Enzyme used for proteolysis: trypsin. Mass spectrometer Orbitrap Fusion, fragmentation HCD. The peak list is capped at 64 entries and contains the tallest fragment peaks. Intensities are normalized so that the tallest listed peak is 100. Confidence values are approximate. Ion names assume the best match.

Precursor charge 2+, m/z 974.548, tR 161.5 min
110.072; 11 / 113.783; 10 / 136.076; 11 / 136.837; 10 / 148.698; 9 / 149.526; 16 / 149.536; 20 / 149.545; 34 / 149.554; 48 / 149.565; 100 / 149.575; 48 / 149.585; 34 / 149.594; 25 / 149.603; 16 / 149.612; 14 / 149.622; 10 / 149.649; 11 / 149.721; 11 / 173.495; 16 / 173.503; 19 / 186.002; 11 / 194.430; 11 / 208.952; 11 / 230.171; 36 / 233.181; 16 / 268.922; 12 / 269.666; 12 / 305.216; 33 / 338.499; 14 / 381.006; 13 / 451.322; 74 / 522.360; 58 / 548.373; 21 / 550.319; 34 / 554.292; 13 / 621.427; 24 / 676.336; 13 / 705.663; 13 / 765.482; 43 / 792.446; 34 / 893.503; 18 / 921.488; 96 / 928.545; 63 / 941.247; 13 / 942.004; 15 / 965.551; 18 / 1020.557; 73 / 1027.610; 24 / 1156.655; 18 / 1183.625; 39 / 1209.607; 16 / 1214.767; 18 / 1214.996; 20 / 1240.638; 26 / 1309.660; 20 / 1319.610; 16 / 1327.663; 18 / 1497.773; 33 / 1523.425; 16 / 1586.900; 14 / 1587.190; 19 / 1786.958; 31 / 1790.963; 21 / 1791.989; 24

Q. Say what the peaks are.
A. 921.488 [b6], 451.322 [y1], 1020.557 [b7], 928.545 [y6], 522.360 [y2], 765.482 [y5], 1183.625 [b8], 550.319 [b3], 792.446 [b5], 1497.773 [b12], 305.216 [cleaved tag], 1240.638 [b9], 1027.610 [y7], 621.427 [y3], 1309.660 [b10-H2O], 1327.663 [b10], 965.551 [precursor-H2O++], 1156.655 [y8], 136.076 [immonium Y]

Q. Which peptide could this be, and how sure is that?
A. (tmtpro)-GSTLEEVYGSVAK(tmtpro) - near certain

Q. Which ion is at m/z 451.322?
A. m/z 451.322: y1, the last residue (K), charge 1+.

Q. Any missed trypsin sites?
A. Zero missed sites.

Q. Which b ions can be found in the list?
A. b3, b5, b6, b7, b8, b9, b10 and b12.

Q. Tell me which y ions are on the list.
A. y1, y2, y3, y5, y6, y7 and y8.